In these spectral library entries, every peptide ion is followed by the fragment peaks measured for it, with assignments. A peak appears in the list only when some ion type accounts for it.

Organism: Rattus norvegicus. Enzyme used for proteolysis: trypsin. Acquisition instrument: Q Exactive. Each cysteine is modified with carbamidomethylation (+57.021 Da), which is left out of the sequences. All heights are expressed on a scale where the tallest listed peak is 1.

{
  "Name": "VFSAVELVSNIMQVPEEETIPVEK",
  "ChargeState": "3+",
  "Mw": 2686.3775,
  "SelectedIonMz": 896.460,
  "ions": {"120.0800": [0.13, "immonium F"],"129.1022": [0.10, "y1-H2O"],"147.1127": [0.05, "y1"],"199.1078": [0.09, "int. PE-CO"],"215.1388": [0.04, "int. TI"],"219.1480": [0.17, "a2"],"227.1024": [0.17, "int. PE"],"247.1443": [0.05, "b2"],"258.1436": [0.12, "y2-H2O"],"260.1064": [0.15, "int. MQ"],"276.1548": [0.09, "y2"],"326.1706": [0.12, "int. VPE"],"356.1445": [0.12, "int. PEE"],"387.2041": [0.05, "b4-H2O"],"472.2769": [1.00, "y4"],"485.1844": [0.11, "int. PEEE"],"504.2847": [0.05, "b5"],"585.7975": [0.10, "y10^2"],"633.3253": [0.09, "b6"],"746.4054": [0.13, "b7"],"815.4504": [0.05, "y7"],"1159.6477": [0.12, "b11"],"1170.5896": [0.52, "y10"]}
}
Confidence: very strong

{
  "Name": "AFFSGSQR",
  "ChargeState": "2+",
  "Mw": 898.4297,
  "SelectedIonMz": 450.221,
  "ions": {"120.0812": [1.00, "immonium F"],"158.0916": [0.03, "y1-NH3"],"175.1196": [0.11, "y1"],"191.1171": [0.59, "a2"],"207.1132": [0.05, "int. FS-CO"],"216.0968": [0.02, "int. SQ"],"219.1110": [0.17, "b2"],"235.1052": [0.03, "int. FS"],"267.1505": [0.05, "int. FF-CO"],"286.1485": [0.03, "y2-NH3"],"295.1447": [0.01, "int. FF"],"303.1747": [0.02, "y2"],"390.2140": [0.02, "y3"],"430.2031": [0.02, "y4-NH3"],"447.2312": [0.22, "y4"],"516.2568": [0.03, "y5-H2O"],"517.2435": [0.02, "y5-NH3"],"534.2614": [0.58, "y5"],"663.3161": [0.05, "y6-H2O"],"664.3055": [0.04, "y6-NH3"],"681.3248": [0.64, "y6"],"828.4158": [0.02, "y7"]}
}
Confidence: very strong